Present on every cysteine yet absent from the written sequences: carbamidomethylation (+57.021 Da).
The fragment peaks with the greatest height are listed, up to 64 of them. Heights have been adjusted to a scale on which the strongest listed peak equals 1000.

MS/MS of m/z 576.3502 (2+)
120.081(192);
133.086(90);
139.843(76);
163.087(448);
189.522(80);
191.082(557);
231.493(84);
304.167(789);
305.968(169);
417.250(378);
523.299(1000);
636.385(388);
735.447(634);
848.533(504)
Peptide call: [+43.0058]-FIIVLPGPPR (0.90)
Modified residues: carbamylation on the N-terminus
Monoisotopic mass: 1150.6863 Da
Mass error: -0.4 ppm
Intensity explained: 91%
Bond coverage: 5 of 9
From protein: Putative competence-damage inducible protein (cinA, Q18BS8)
Location: 145-154
Taxon: Clostridioides difficile
Peak annotations: 523.299: y5, 304.167: b2, 735.447: y7, 191.082: b1, 848.533: y8, 163.087: a1, 636.385: y6, 417.250: b3, 120.081: imm(F)

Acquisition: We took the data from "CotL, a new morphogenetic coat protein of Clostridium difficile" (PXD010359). Biological source: Clostridioides difficile 630. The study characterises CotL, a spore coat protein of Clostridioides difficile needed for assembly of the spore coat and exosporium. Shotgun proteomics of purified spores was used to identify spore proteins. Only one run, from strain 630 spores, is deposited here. Sample conditions: strain: 630; material: spores; extract: total spore proteins, urea 8 M. Digestion enzyme: trypsin. Instrument: Q Exactive HF (fragmentation by HCD).